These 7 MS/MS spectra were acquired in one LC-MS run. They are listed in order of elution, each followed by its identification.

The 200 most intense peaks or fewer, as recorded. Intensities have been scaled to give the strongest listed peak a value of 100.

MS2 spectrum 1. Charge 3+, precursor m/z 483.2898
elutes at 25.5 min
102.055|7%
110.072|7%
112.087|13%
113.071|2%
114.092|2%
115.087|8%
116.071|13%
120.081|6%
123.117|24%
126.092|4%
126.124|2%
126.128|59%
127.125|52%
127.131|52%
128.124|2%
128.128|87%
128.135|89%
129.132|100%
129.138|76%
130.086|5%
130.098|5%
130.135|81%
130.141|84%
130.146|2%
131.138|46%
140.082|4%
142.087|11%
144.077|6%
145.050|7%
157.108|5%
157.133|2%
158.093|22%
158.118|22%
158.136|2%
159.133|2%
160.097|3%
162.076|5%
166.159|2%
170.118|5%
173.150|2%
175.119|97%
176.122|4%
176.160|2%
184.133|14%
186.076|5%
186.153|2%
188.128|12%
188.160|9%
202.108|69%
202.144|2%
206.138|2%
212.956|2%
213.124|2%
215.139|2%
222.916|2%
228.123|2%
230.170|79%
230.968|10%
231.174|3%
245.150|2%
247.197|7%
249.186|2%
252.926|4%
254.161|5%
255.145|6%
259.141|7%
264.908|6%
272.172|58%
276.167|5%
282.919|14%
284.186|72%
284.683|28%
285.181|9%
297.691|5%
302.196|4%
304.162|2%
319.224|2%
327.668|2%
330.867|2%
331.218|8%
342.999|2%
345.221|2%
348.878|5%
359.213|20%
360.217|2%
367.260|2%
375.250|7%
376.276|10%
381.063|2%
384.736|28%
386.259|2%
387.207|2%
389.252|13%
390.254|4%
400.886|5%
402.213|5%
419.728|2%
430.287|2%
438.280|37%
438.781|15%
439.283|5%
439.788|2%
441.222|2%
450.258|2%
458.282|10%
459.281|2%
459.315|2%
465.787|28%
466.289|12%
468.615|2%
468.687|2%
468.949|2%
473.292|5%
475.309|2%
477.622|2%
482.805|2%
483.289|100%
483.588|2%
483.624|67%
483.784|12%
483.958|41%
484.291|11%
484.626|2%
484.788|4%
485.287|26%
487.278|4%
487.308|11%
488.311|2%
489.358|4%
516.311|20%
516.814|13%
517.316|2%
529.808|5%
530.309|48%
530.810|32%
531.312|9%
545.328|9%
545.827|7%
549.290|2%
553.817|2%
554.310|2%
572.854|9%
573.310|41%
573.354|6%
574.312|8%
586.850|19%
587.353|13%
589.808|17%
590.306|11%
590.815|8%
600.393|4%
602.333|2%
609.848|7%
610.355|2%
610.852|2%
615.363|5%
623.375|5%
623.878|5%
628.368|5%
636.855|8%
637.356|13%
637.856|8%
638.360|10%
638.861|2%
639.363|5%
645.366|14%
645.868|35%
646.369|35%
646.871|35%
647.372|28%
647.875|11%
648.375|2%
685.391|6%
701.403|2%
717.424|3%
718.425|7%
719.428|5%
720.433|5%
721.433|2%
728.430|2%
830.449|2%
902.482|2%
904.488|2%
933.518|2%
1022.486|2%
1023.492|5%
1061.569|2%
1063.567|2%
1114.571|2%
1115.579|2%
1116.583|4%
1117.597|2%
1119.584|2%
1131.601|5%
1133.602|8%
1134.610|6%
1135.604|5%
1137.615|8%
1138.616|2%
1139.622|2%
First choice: [TMT6plex]-EVDK[TMT6plex]ELTR [99%]
Formula: C57[13C]8H112N14[15N]2O20
Mass error: +1.9 ppm
Share of listed intensity explained: 59%
Annotation:
175.119 → y1
276.167 → y2
389.252 → y3
438.280 → y5++
330.867 → y6+++
545.328 → y7++
359.213 → b1
458.282 → b2
573.310 → b3
465.787 → b4++
530.309 → b5++
586.850 → b6++
157.108 → y1-H2O
158.093 → y1-NH3
259.141 → y2-NH3
487.278 → y6-NH3++
628.368 → b7-H2O++
331.218 → a1
430.287 → a2
483.289 → precursor+++
600.393 → int. K[TMT6plex]EL
602.333 → int. DK[TMT6plex]E
701.403 → int. VDK[TMT6plex]E
102.055 → imm(E)
112.087 → imm(R-NH3)
230.170 → cleaved tag
126.124 → tag reporter
126.128 → tag reporter
127.125 → tag reporter
127.131 → tag reporter
128.124 → tag reporter
128.128 → tag reporter
128.135 → tag reporter
129.132 → tag reporter
129.138 → tag reporter
130.135 → tag reporter
130.141 → tag reporter
130.146 → tag reporter
131.138 → tag reporter
176.122 → y1 iso1
231.174 → cleaved tag iso1
360.217 → b1 iso1
390.254 → y3 iso1
438.781 → y5++ iso1
439.283 → y5++ iso2
439.788 → y5++ iso3
459.281 → b2 iso1
466.289 → b4++ iso1
483.624 → precursor+++ iso1
483.958 → precursor+++ iso2
484.291 → precursor+++ iso3
530.810 → b5++ iso1
531.312 → b5++ iso2
545.827 → y7++ iso1
574.312 → b3 iso1
587.353 → b6++ iso1

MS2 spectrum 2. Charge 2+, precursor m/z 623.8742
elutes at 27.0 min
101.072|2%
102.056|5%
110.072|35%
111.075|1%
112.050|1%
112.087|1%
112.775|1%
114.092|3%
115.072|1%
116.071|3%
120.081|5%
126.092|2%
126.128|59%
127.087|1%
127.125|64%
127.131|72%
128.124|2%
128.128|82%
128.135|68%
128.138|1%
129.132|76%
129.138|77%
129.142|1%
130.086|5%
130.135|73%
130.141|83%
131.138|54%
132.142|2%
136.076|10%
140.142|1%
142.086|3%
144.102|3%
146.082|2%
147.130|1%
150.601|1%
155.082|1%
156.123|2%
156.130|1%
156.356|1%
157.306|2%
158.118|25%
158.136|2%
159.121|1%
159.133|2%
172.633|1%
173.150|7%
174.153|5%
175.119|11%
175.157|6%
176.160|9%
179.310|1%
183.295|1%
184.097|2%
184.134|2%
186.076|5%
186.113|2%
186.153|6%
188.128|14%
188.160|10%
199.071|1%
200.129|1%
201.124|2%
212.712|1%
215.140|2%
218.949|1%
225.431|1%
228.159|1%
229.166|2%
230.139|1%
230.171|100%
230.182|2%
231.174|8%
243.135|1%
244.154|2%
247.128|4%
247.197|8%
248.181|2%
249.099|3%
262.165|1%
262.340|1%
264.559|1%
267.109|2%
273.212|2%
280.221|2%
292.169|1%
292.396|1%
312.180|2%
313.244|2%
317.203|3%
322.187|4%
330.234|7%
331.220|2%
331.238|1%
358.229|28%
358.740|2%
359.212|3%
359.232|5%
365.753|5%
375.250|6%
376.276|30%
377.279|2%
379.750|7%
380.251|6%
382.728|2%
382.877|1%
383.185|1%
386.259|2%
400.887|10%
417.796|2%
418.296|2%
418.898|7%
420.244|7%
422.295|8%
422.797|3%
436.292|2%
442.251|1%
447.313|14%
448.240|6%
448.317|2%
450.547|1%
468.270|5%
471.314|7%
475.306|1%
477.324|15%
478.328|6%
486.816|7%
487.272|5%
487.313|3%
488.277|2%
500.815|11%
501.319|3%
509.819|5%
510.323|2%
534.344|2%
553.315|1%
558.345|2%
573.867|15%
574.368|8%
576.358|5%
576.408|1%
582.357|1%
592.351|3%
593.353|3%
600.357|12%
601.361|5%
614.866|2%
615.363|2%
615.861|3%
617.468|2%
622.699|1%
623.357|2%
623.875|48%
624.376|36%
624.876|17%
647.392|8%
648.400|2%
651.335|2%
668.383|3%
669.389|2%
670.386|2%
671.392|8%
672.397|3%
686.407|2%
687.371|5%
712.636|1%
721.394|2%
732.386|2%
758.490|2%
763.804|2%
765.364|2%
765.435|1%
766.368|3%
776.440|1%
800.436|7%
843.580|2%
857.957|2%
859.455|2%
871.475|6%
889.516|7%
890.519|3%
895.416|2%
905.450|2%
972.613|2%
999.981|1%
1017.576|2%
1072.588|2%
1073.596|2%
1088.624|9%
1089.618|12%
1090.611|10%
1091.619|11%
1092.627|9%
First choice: [TMT6plex]-QLEAEAK[TMT6plex] [99%]
Formula: C49[13C]8H97N11[15N]2O17
Mass error: +0.3 ppm
Share of listed intensity explained: 67%
Annotation:
376.276 → y1
447.313 → y2
576.358 → y3
647.392 → y4
776.440 → y5
889.516 → y6
358.229 → b1
471.314 → b2
600.357 → b3
671.392 → b4
800.436 → b5
871.475 → b6
558.345 → y3-H2O
330.234 → a1
614.866 → precursor-H2O++
615.363 → precursor-NH3++
623.875 → precursor++
101.072 → imm(Q)
102.056 → imm(E)
230.171 → cleaved tag
126.128 → tag reporter
127.125 → tag reporter
127.131 → tag reporter
128.124 → tag reporter
128.128 → tag reporter
128.135 → tag reporter
128.138 → tag reporter
129.132 → tag reporter
129.138 → tag reporter
129.142 → tag reporter
130.135 → tag reporter
130.141 → tag reporter
131.138 → tag reporter
132.142 → tag reporter iso1
231.174 → cleaved tag iso1
331.238 → a1 iso1
359.232 → b1 iso1
377.279 → y1 iso1
448.317 → y2 iso1
601.361 → b3 iso1
615.861 → precursor-NH3++ iso1
624.376 → precursor++ iso1
624.876 → precursor++ iso2
648.400 → y4 iso1
672.397 → b4 iso1
890.519 → y6 iso1

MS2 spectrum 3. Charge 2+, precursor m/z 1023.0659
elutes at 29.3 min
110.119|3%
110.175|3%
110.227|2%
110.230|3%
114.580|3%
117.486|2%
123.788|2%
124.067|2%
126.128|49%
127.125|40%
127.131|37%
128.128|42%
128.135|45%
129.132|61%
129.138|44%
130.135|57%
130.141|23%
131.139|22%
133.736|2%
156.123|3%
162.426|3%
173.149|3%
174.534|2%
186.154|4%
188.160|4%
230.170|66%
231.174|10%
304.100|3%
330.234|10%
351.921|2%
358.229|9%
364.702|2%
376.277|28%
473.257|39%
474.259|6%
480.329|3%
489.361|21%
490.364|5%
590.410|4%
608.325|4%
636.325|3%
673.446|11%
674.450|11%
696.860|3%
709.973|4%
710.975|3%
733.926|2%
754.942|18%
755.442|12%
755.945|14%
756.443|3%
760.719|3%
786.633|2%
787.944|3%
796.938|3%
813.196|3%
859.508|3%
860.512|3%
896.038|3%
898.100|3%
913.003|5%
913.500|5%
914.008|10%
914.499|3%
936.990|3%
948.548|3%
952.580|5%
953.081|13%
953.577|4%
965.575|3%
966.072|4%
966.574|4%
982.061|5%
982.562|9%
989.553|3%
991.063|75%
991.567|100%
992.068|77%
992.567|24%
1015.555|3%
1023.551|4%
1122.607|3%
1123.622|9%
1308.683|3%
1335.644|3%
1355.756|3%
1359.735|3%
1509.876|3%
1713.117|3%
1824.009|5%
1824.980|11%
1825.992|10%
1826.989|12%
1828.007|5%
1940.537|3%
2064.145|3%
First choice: [TMT6plex]-QDYK[TMT6plex]EGEM[Oxidation]TLK[TMT6plex] [99%]
Formula: C81[13C]12H152N17[15N]3O28S
Mass error: +2.6 ppm
Share of listed intensity explained: 75%
Annotation:
376.277 → y1
489.361 → y2
590.410 → y3
358.229 → b1
473.257 → b2
636.325 → b3
1308.683 → b7
673.446 → y4-CH4SO
859.508 → y6-CH4SO
330.234 → a1
608.325 → a3
991.063 → precursor-CH4SO++
230.170 → cleaved tag
126.128 → tag reporter
127.125 → tag reporter
127.131 → tag reporter
128.128 → tag reporter
128.135 → tag reporter
129.132 → tag reporter
129.138 → tag reporter
130.135 → tag reporter
130.141 → tag reporter
131.139 → tag reporter
231.174 → cleaved tag iso1
474.259 → b2 iso1
490.364 → y2 iso1
860.512 → y6-CH4SO iso1
991.567 → precursor-CH4SO++ iso1
992.068 → precursor-CH4SO++ iso2
992.567 → precursor-CH4SO++ iso3

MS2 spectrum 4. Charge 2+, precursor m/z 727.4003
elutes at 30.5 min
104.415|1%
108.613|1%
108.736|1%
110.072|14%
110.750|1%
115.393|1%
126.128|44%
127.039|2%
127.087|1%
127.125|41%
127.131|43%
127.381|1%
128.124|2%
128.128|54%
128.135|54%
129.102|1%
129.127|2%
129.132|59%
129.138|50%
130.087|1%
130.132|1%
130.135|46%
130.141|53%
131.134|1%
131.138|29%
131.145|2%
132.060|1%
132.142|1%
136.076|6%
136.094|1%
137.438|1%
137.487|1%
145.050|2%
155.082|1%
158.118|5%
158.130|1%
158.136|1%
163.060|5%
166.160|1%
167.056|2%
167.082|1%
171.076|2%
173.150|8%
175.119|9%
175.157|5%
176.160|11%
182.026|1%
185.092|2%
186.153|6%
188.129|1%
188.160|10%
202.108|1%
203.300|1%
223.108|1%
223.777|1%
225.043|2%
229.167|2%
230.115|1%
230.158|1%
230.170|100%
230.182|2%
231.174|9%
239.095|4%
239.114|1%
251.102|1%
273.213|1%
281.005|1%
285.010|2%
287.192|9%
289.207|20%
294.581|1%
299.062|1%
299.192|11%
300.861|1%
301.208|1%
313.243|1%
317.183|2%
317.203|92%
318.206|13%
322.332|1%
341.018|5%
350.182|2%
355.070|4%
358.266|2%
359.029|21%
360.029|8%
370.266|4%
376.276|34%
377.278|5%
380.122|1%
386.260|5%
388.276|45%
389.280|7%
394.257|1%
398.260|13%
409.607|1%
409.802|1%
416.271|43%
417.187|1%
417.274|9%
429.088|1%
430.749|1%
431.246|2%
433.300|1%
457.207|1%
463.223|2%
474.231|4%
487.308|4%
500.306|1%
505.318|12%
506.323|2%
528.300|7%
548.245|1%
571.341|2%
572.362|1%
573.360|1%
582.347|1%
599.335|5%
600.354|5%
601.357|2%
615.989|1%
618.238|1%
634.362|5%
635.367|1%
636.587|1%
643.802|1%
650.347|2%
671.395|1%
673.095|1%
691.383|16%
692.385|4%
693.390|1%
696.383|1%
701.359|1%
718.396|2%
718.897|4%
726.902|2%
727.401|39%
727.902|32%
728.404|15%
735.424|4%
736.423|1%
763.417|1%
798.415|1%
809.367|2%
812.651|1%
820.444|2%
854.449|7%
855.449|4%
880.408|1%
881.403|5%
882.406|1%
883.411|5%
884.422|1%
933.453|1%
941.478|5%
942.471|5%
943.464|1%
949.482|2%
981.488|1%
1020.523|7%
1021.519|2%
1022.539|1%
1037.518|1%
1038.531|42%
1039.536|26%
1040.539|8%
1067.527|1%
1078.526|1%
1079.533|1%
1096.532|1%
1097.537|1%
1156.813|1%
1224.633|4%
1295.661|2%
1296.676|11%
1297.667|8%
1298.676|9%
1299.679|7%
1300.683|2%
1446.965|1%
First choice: [TMT6plex]-SVPSYGEEK[TMT6plex] [99%]
Formula: C59[13C]8H106N12[15N]2O21
Mass error: -0.4 ppm
Share of listed intensity explained: 78%
Annotation:
376.276 → y1
505.318 → y2
634.362 → y3
691.383 → y4
854.449 → y5
941.478 → y6
1038.531 → y7
317.203 → b1
416.271 → b2
600.354 → b4
763.417 → b5
820.444 → b6
949.482 → b7
1078.526 → b8
358.266 → y1-H2O
487.308 → y2-H2O
1020.523 → y7-H2O
398.260 → b2-H2O
582.347 → b4-H2O
289.207 → a1
388.276 → a2
572.362 → a4
735.424 → a5
718.396 → precursor-H2O++
727.401 → precursor++
167.082 → int. PS-H2O
185.092 → int. PS
223.108 → int. SY-CO
251.102 → int. SY
136.076 → imm(Y)
230.170 → cleaved tag
126.128 → tag reporter
127.125 → tag reporter
127.131 → tag reporter
128.124 → tag reporter
128.128 → tag reporter
128.135 → tag reporter
129.127 → tag reporter
129.132 → tag reporter
129.138 → tag reporter
130.132 → tag reporter
130.135 → tag reporter
130.141 → tag reporter
131.134 → tag reporter
131.138 → tag reporter
131.145 → tag reporter
132.142 → tag reporter iso1
231.174 → cleaved tag iso1
318.206 → b1 iso1
377.278 → y1 iso1
389.280 → a2 iso1
417.274 → b2 iso1
506.323 → y2 iso1
601.357 → b4 iso1
635.367 → y3 iso1
692.385 → y4 iso1
693.390 → y4 iso2
727.902 → precursor++ iso1
728.404 → precursor++ iso2
736.423 → a5 iso1
855.449 → y5 iso1
1021.519 → y7-H2O iso1
1039.536 → y7 iso1
1040.539 → y7 iso2
1079.533 → b8 iso1

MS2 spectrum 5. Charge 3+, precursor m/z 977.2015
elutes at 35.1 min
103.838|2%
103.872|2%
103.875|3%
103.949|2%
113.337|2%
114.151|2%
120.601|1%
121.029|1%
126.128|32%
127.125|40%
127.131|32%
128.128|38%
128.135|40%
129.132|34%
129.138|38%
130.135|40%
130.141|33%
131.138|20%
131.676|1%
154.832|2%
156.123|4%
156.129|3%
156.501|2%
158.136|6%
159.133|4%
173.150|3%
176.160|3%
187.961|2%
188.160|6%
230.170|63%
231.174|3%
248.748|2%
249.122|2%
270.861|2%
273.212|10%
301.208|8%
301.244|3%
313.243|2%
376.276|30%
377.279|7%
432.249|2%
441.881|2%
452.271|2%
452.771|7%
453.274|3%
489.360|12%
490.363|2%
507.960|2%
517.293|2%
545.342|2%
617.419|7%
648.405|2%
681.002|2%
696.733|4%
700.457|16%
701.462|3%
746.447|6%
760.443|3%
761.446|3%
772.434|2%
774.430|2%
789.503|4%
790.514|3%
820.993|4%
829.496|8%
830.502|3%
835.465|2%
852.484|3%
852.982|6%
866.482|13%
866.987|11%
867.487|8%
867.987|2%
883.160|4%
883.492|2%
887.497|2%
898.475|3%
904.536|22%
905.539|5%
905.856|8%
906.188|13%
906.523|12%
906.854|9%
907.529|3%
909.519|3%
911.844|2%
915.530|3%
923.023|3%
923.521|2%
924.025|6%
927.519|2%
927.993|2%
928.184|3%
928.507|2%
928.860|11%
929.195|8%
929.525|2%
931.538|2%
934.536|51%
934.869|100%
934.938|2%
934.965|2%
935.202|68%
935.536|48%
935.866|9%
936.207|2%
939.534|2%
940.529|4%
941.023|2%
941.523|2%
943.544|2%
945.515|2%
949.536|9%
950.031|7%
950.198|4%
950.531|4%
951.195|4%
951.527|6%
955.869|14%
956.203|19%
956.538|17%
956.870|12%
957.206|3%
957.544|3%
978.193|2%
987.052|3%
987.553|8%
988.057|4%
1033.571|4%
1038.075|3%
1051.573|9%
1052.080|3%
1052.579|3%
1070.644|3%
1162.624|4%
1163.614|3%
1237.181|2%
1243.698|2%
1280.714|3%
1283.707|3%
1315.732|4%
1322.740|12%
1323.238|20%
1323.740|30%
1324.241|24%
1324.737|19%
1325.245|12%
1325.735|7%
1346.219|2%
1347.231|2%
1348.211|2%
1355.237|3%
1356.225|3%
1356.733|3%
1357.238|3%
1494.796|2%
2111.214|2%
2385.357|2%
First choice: [TMT6plex]-AMK[TMT6plex]DEEK[TMT6plex]M[Oxidation]ELQEM[Oxidation]QLK[TMT6plex] [99%]
Formula: C114[13C]16H221N25[15N]4O39S3
Mass error: +1.5 ppm
Share of listed intensity explained: 46%
Annotation:
376.276 → y1
489.360 → y2
617.419 → y3
301.208 → b1
432.249 → b2
789.503 → b3
904.536 → b4
452.771 → b4++
1033.571 → b5
517.293 → b5++
1162.624 → b6
760.443 → b7++
898.475 → b9++
700.457 → y4-CH4SO
746.447 → y4-H2O
829.496 → y5-CH4SO
1070.644 → y7-CH4SO
887.497 → b4-NH3
273.212 → a1
955.869 → precursor-CH4SO+++
230.170 → cleaved tag
126.128 → tag reporter
127.125 → tag reporter
127.131 → tag reporter
128.128 → tag reporter
128.135 → tag reporter
129.132 → tag reporter
129.138 → tag reporter
130.135 → tag reporter
130.141 → tag reporter
131.138 → tag reporter
231.174 → cleaved tag iso1
377.279 → y1 iso1
453.274 → b4++ iso1
490.363 → y2 iso1
701.462 → y4-CH4SO iso1
830.502 → y5-CH4SO iso1
905.539 → b4 iso1
956.203 → precursor-CH4SO+++ iso1
956.538 → precursor-CH4SO+++ iso2
956.870 → precursor-CH4SO+++ iso3

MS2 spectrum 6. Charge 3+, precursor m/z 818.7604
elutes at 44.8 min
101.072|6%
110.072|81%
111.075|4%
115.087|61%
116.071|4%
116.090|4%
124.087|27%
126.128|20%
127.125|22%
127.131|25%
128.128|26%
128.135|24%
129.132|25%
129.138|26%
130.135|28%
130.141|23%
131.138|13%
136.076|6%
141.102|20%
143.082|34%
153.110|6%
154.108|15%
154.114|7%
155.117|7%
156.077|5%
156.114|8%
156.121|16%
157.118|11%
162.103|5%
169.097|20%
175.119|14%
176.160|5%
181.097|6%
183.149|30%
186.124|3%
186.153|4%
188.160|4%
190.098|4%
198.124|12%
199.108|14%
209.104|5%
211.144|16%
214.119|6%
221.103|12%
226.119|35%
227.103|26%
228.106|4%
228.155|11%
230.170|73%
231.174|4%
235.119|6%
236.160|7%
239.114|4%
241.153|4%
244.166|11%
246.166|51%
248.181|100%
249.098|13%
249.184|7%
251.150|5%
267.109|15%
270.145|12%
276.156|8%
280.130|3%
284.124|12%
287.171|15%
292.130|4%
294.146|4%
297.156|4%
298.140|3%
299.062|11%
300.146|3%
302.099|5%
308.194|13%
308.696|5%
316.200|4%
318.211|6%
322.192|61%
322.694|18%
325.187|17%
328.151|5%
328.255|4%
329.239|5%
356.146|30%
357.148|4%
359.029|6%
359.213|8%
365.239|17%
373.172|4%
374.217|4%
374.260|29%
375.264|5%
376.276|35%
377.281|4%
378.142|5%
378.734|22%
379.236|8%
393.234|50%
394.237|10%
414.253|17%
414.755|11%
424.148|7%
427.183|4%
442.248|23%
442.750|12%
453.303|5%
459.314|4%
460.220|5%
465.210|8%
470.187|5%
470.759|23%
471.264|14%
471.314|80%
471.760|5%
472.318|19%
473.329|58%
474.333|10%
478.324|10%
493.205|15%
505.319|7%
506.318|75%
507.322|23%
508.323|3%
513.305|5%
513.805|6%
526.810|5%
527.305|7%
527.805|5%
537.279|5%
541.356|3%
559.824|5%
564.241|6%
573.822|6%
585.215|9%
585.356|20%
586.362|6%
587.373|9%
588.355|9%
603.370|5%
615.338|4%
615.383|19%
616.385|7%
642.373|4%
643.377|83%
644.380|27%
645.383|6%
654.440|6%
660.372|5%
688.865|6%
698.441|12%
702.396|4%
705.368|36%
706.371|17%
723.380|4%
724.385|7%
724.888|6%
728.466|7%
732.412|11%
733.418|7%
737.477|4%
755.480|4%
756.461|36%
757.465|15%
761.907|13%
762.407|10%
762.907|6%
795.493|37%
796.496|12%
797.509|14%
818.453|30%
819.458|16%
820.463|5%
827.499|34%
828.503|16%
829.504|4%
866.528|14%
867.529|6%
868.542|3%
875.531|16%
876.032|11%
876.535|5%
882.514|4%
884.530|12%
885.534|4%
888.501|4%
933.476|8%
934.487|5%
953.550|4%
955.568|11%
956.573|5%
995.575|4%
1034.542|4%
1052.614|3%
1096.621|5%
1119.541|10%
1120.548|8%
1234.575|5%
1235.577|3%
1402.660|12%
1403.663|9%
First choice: [TMT6plex]-YLHLAPQPADGEDLPAYQAR [99%]
Formula: C108[13C]4H169N28[15N]O33
Mass error: +2.1 ppm
Share of listed intensity explained: 41%
Annotation:
175.119 → y1
374.217 → y3
537.279 → y4
705.368 → y6
933.476 → y8
1119.541 → y10
1234.575 → y11
1402.660 → y13
393.234 → b1
506.318 → b2
643.377 → b3
322.192 → b3++
756.461 → b4
378.734 → b4++
827.499 → b5
414.253 → b5++
1052.614 → b7
526.810 → b7++
365.239 → a1
478.324 → a2
615.383 → a3
728.466 → a4
284.124 → int. PAD
297.156 → int. APQ
302.099 → int. DGE
460.220 → int. PAYQ
470.187 → int. PADGE
585.215 → int. PADGED
101.072 → imm(Q)
110.072 → imm(H)
136.076 → imm(Y)
230.170 → cleaved tag
126.128 → tag reporter
127.125 → tag reporter
127.131 → tag reporter
128.128 → tag reporter
128.135 → tag reporter
129.132 → tag reporter
129.138 → tag reporter
130.135 → tag reporter
130.141 → tag reporter
131.138 → tag reporter
111.075 → imm(H) iso1
231.174 → cleaved tag iso1
322.694 → b3++ iso1
379.236 → b4++ iso1
394.237 → b1 iso1
414.755 → b5++ iso1
507.322 → b2 iso1
508.323 → b2 iso2
616.385 → a3 iso1
644.380 → b3 iso1
645.383 → b3 iso2
706.371 → y6 iso1
757.465 → b4 iso1
828.503 → b5 iso1
829.504 → b5 iso2
934.487 → y8 iso1
1120.548 → y10 iso1
1235.577 → y11 iso1
1403.663 → y13 iso1

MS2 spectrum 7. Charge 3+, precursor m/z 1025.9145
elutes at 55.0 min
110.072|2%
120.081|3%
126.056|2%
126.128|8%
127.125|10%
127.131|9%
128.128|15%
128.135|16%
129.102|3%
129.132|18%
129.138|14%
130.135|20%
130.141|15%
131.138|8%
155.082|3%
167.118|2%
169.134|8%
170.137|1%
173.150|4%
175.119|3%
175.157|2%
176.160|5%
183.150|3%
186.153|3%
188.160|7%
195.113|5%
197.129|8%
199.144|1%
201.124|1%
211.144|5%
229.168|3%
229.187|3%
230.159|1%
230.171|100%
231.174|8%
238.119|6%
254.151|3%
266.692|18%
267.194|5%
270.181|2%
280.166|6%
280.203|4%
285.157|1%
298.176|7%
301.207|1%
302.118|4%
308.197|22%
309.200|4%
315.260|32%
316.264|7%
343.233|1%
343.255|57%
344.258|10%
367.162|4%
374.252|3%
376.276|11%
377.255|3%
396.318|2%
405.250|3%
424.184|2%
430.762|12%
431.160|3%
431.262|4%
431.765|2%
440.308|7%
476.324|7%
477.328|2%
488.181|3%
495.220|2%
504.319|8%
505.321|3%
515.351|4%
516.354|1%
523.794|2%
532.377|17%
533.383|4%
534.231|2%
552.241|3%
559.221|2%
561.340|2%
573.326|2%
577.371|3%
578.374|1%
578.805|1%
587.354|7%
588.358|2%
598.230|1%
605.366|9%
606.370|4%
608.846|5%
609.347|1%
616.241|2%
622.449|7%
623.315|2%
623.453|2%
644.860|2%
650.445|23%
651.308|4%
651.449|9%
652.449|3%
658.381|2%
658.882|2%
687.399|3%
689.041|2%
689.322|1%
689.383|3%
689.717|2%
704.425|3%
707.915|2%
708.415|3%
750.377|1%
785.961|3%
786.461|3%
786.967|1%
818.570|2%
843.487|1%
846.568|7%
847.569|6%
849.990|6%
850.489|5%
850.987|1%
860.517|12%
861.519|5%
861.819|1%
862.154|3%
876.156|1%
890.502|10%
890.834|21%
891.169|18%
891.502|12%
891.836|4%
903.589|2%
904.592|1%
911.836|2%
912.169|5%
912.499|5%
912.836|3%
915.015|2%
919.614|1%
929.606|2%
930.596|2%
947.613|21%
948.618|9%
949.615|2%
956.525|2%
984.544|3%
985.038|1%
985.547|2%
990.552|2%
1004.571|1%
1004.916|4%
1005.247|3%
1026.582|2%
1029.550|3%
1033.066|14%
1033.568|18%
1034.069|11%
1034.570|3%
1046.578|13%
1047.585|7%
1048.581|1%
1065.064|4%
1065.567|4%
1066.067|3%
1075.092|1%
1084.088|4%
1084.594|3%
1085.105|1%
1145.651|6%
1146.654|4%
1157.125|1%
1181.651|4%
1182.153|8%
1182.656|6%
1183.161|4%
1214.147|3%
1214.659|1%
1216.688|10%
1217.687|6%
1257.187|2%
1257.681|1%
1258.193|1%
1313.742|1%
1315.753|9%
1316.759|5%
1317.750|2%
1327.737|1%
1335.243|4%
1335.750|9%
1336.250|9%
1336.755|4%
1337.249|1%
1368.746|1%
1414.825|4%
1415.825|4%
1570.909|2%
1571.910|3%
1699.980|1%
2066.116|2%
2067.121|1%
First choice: [TMT6plex]-LPPLPVTPGM[Oxidation]EGAGVVVAVGEGVGDRK[TMT6plex] [98%]
Formula: C131[13C]8H233N33[15N]2O40S
Mass error: +0.4 ppm
Share of listed intensity explained: 74%
Annotation:
376.276 → y1
532.377 → y2
266.692 → y2++
704.425 → y4
860.517 → y6
430.762 → y6++
1046.578 → y8
523.794 → y8++
1145.651 → y9
573.326 → y9++
1216.688 → y10
608.846 → y10++
1315.753 → y11
658.381 → y11++
1414.825 → y12
707.915 → y12++
1570.909 → y14
785.961 → y14++
849.990 → y16++
1065.064 → y20++
911.836 → y26+++
343.255 → b1
440.308 → b2
650.445 → b4
846.568 → b6
947.613 → b7
515.351 → y2-NH3
687.399 → y4-NH3
843.487 → y6-NH3
1029.550 → y8-NH3
1033.066 → y20-CH4SO++
929.606 → b7-H2O
315.260 → a1
622.449 → a4
818.570 → a6
919.614 → a7
155.082 → int. PG
167.118 → int. PP-CO
169.134 → int. PV-CO
183.150 → int. PL-CO
195.113 → int. PP
197.129 → int. PV
199.144 → int. VV
201.124 → int. VT
211.144 → int. PL
270.181 → int. VVA
280.166 → int. PVT-H2O
285.157 → int. GAGV
298.176 → int. PVT
302.118 → int. PGM[Oxidation]
308.197 → int. PPL
405.250 → int. PPLP
431.160 → int. PGM[Oxidation]E
488.181 → int. PGM[Oxidation]EG
504.319 → int. PPLPV
559.221 → int. PGM[Oxidation]EGA
605.366 → int. PPLPVT
230.171 → cleaved tag
126.128 → tag reporter
127.125 → tag reporter
127.131 → tag reporter
128.128 → tag reporter
128.135 → tag reporter
129.132 → tag reporter
129.138 → tag reporter
130.135 → tag reporter
130.141 → tag reporter
131.138 → tag reporter
170.137 → int. PV-CO iso1
231.174 → cleaved tag iso1
267.194 → y2++ iso1
309.200 → int. PPL iso1
316.264 → a1 iso1
344.258 → b1 iso1
431.262 → y6++ iso1
431.765 → y6++ iso2
505.321 → int. PPLPV iso1
516.354 → y2-NH3 iso1
533.383 → y2 iso1
606.370 → int. PPLPVT iso1
609.347 → y10++ iso1
623.453 → a4 iso1
651.449 → b4 iso1
652.449 → b4 iso2
658.882 → y11++ iso1
708.415 → y12++ iso1
786.461 → y14++ iso1
786.967 → y14++ iso2
847.569 → b6 iso1
850.489 → y16++ iso1
850.987 → y16++ iso2
861.519 → y6 iso1
912.169 → y26+++ iso1
912.499 → y26+++ iso2
912.836 → y26+++ iso3
948.618 → b7 iso1
949.615 → b7 iso2
1033.568 → y20-CH4SO++ iso1
1034.069 → y20-CH4SO++ iso2
1034.570 → y20-CH4SO++ iso3
1047.585 → y8 iso1
1048.581 → y8 iso2
1065.567 → y20++ iso1
1066.067 → y20++ iso2
1146.654 → y9 iso1
1217.687 → y10 iso1
1316.759 → y11 iso1
1415.825 → y12 iso1
1571.910 → y14 iso1

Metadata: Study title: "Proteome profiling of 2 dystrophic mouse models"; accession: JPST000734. The sample is from Mus musculus. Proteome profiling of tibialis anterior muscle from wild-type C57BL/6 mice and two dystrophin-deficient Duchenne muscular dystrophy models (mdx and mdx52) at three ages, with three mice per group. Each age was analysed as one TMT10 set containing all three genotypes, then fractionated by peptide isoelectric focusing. Muscle cryosections lysed in SDS, filter-aided digestion with trypsin, TMT10plex labelling, IPG-IEF pH 3.7-4.9 peptide fractionation; nanoLC C18 with DMSO/formic acid gradient, Q Exactive data-dependent top-5 HCD. Experimental condition: strain: C57BL/6 background; material: tibialis anterior muscle; health: mixed: healthy and Duchenne muscular dystrophy models; time: 16 weeks of age; multiplexed genotypes: wild type, mdx, mdx52 (3 mice each); fraction: IEF fraction 60. Peptides were generated by digestion with trypsin. Recorded with HCD fragmentation (instrument: Q Exactive).